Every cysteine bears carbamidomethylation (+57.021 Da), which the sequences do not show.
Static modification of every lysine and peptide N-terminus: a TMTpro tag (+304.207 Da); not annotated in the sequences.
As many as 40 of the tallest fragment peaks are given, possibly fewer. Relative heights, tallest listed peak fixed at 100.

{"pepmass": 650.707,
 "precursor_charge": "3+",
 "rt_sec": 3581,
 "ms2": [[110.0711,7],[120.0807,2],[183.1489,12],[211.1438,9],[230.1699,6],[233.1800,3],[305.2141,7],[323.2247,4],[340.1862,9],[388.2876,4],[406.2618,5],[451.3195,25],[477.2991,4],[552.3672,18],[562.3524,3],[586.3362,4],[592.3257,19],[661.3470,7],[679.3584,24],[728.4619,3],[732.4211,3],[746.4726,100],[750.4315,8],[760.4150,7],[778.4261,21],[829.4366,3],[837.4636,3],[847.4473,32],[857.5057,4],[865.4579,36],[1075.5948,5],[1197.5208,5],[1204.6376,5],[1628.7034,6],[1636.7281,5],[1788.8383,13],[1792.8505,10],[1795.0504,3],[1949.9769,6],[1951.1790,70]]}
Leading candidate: TADSVSPLEPPTK - 0.99
Modifications: only the fixed ones
Chemical formula: C74[13C]14H146N16[15N]4O28
Calculated mass: 1949.0967 Da
Explained intensity: 70%
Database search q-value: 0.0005
Protein: Synergin gamma (Synrg, Q9JKC9)
Measured neutral mass: 1949.099 Da
Fragment ions: 183.15 -> int. PL-CO; 211.14 -> int. PL; 305.21 -> tag ion; 340.19 -> int. PLE; 406.26 -> b1; 451.32 -> y1; 477.30 -> b2; 552.37 -> y2; 592.33 -> b3; 661.35 -> b4-H2O; 679.36 -> b4; 728.46 -> y4-H2O; 746.47 -> y4; 750.43 -> a5; 760.42 -> b5-H2O; 778.43 -> b5; 837.46 -> a6; 847.45 -> b6-H2O; 857.51 -> y5-H2O; 865.46 -> b6; 1075.59 -> b8; 1204.64 -> b9

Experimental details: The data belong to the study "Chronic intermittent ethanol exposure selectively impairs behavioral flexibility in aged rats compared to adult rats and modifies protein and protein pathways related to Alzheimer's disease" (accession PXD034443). Sample species: Rattus norvegicus. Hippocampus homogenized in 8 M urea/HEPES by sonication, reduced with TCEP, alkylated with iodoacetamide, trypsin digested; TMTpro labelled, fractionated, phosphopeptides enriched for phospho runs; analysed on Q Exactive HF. The peptides result from digestion with trypsin. The spectra were recorded on Q Exactive HF.